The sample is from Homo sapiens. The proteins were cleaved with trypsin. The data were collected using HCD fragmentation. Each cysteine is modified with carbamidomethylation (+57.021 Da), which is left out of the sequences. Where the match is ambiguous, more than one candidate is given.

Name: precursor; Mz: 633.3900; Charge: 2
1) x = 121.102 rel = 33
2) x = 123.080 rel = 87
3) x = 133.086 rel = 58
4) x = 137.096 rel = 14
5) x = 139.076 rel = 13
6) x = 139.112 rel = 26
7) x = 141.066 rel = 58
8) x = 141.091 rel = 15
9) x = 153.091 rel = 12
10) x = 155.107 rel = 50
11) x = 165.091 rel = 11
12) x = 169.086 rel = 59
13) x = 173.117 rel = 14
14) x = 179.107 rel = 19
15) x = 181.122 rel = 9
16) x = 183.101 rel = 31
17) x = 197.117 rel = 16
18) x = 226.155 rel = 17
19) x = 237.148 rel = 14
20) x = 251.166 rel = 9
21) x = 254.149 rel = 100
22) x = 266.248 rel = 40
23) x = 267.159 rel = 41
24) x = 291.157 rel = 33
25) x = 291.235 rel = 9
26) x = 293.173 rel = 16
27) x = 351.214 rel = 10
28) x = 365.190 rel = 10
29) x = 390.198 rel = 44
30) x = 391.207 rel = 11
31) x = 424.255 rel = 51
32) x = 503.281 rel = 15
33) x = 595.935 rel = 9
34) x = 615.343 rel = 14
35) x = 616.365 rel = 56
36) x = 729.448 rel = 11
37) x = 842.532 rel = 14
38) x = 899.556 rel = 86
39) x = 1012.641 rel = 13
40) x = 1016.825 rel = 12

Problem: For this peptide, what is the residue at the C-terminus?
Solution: Lysine [K].

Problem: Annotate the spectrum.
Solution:
390.198 → y(3) +NEK
503.281 → y(4) +L
616.365 → y(5) +L
729.448 → y(6) +I
842.532 → y(7) +L
899.556 → y(8) +G
1012.641 → y(9) +L
141.066 → b(1) +[+43.0058]-P
254.149 → b(2) +L
424.255 → b(4) +LG
226.155 → a(2)

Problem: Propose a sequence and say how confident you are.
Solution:
1. [+43.0058]-PLLGLILLNEK	90%